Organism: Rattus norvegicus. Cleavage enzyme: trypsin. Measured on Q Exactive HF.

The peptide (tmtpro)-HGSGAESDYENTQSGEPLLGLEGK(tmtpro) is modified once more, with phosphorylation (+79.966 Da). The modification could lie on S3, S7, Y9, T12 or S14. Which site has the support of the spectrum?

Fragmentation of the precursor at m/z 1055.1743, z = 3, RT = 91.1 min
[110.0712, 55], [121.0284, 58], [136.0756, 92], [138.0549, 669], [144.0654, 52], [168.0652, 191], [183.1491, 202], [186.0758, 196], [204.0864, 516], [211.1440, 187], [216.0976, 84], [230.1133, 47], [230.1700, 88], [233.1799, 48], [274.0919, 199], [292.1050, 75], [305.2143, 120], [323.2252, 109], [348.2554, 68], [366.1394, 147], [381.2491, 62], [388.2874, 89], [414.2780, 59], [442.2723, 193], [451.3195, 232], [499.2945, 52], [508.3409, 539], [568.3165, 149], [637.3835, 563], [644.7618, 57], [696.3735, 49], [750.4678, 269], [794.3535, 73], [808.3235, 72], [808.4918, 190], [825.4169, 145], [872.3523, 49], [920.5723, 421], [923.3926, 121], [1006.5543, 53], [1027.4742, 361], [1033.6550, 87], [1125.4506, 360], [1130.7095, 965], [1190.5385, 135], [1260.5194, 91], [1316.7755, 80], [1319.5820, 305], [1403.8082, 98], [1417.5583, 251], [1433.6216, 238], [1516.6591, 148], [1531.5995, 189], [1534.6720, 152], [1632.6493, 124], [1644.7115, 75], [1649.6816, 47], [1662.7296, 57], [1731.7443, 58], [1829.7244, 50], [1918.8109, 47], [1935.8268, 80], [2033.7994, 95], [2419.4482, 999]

Site assignment: S3 ((tmtpro)-HGS(ph)GAESDYENTQSGEPLLGLEGK(tmtpro)). Placement on S3 fits b5 at 794.3535 and b6 at 923.3926; placement on S7 does not. Take b5 at 794.3535, b6 at 923.3926 and b8 at 1125.4506: this evidence fits S3 and not Y9. The signal assigned to b8 at 1125.4506, b10 at 1417.5583 and b11 at 1531.5995 is compatible with S3 and not with T12.

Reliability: secure, 99%
Matched peaks: 451.32 is y1 | 508.34 is y2 | 637.38 is y3 | 750.47 is y4 | 920.57 is y6 | 1033.66 is y7 | 1130.71 is y8 | 1316.78 is y10 | 1403.81 is y11 | 442.27 is b1 | 499.29 is b2 | 794.35 is b5 | 923.39 is b6 | 1125.45 is b8 | 644.76 is b9++ | 1417.56 is b10 | 1531.60 is b11 | 1632.65 is b12 | 2033.80 is b16 | 568.32 is b3-H3PO4 | 696.37 is b5-H3PO4 | 825.42 is b6-H3PO4 | 1027.47 is b8-H3PO4 | 1190.54 is b9-H3PO4 | 1319.58 is b10-H3PO4 | 1433.62 is b11-H3PO4 | 1534.67 is b12-H3PO4 | 1662.73 is b13-H3PO4 | 872.35 is b13-NH3++ | 1829.72 is b14-H2O | 1935.83 is b16-H3PO4 | 414.28 is a1 | 183.15 is internal PL-CO | 211.14 is internal PL | 216.10 is internal NT | 230.11 is internal TQ | 381.25 is internal PLLG | 110.07 is imm(H) | 136.08 is imm(Y) | 305.21 is tag ion